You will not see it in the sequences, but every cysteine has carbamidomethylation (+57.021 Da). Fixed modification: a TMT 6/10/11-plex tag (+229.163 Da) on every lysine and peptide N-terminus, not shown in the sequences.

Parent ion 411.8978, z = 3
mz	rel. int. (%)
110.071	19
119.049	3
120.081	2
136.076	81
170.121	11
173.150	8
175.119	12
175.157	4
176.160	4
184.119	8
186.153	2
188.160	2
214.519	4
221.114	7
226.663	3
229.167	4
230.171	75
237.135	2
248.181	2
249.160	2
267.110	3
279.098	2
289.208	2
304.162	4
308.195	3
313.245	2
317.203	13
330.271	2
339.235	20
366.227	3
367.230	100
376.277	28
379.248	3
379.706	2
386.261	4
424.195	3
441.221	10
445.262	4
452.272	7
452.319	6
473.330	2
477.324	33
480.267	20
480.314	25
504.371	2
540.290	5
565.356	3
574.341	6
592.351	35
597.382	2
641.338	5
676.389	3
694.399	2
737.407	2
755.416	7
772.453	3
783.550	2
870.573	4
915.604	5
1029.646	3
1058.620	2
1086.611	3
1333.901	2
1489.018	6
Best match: SYLTVHER 99%
Modified residues: only the fixed ones; Formula: C52[13C]4H89N14[15N]O16; Calculated monoisotopic mass: 1232.6716 Da; Mass error: -0.0 ppm; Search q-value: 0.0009; Neutral mass: 1232.672 Da; Order taken from the database: none
Peak annotations: 110.071 [immonium H], 136.076 [immonium Y], 175.119 [y1], 221.114 [y3++], 230.171 [tag ion], 289.208 [a1], 304.162 [y2], 317.203 [b1], 424.195 [y3-NH3], 441.221 [y3], 452.272 [a2], 480.267 [b2], 540.290 [y4], 565.356 [a3], 641.338 [y5], 676.389 [b4-H2O], 694.399 [b4]

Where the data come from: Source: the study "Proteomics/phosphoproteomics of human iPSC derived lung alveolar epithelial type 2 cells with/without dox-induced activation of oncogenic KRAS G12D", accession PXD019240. Taxonomy: Homo sapiens. Peptides were generated by digestion with trypsin. What were the spectra measured on? Q Exactive HF-X. The peak lists were processed by MaxQuant, which moves fragments of known charge to their 1+ m/z.